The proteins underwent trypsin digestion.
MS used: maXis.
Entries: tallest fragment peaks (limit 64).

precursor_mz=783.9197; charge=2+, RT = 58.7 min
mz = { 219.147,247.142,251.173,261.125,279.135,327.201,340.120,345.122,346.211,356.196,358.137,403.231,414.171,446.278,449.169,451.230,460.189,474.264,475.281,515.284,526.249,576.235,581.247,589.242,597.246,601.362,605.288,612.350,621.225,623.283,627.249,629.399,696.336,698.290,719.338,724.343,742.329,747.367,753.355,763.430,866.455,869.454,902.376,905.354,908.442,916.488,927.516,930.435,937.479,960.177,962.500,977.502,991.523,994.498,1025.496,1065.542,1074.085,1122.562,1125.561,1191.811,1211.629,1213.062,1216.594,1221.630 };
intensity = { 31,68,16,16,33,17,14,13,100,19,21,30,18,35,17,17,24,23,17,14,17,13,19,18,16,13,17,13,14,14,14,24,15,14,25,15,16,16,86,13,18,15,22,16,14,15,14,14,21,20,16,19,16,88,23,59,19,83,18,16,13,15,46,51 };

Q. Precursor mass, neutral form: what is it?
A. Using (m/z − 1.00728) × 2, the mass is 1565.825 Da.

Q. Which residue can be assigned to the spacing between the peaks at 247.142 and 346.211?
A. A residue mass of 99.068, that of valine (V), matches the observed gap of 99.069.

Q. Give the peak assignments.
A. 696.336 -> y5; 753.355 -> y6; 866.455 -> y7; 937.479 -> y8; 994.498 -> y9; 1065.542 -> y10; 1122.562 -> y11; 1221.630 -> y12; 247.142 -> b2; 346.211 -> b3; 612.350 -> b7-H2O; 219.147 -> a2; 327.201 -> int VVGA; 403.231 -> int FVVG

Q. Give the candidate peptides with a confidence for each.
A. VFVVGAGALGC[+57.0215]EFLK
Confidence: confident
Other contenders: none found

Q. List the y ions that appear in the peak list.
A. y5, y6, y7, y8, y9, y10, y11 and y12.

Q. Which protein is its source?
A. Ubiquitin-activating enzyme E1 2 (UBA2, P92974), residues 492 to 506; the same sequence is also encoded elsewhere (other genes: 1).

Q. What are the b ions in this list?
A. b2 and b3.

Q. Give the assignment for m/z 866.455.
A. The annotation at m/z 866.455 is y7, which stands for the last 7 residues (LGCEFLK), charge 1+.